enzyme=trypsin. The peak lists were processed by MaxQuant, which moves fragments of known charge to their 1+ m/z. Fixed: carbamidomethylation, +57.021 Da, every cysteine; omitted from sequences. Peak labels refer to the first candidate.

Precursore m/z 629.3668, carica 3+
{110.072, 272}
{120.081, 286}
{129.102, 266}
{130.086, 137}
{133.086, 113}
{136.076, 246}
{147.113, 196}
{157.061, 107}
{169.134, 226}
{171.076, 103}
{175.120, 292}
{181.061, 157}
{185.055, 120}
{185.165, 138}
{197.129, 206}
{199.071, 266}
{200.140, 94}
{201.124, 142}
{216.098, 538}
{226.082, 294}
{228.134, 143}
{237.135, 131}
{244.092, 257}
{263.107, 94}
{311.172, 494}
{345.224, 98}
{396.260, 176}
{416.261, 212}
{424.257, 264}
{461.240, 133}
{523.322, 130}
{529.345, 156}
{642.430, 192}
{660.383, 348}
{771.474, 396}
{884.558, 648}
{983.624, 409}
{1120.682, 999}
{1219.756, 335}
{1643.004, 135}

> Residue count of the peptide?
Peptide length = 17 residues.

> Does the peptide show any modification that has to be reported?
No, none to report.

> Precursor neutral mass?
Computed: 1885.079 Da. Method: (m/z − 1.00728) × 3.

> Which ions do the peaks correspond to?
175.120	y1
345.224	y3
416.261	y4
529.345	y5
642.430	y6
771.474	y7
884.558	y8
983.624	y9
1120.682	y10
1219.756	y11
1643.004	y15
244.092	b2
226.082	b2-H2O
216.098	a2
169.134	int. PV-CO
197.129	int. PV
200.140	int. NI-CO
228.134	int. NI
237.135	int. VH
311.172	int. PVN
424.257	int. PVNI
523.322	int. PVNIV
660.383	int. PVNIVH
110.072	H immonium

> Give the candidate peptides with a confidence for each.
NEPVNIVHVLEILAAVR
Certainty: very high

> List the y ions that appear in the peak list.
y1, y3, y4, y5, y6, y7, y8, y9, y10, y11 and y15.

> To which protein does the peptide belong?
Deoxyribonuclease TATDN1 (LOC118265786, A0A9R0CZC6, Spodoptera frugiperda), residues 265 to 281; number of other genes with the same peptide: 1.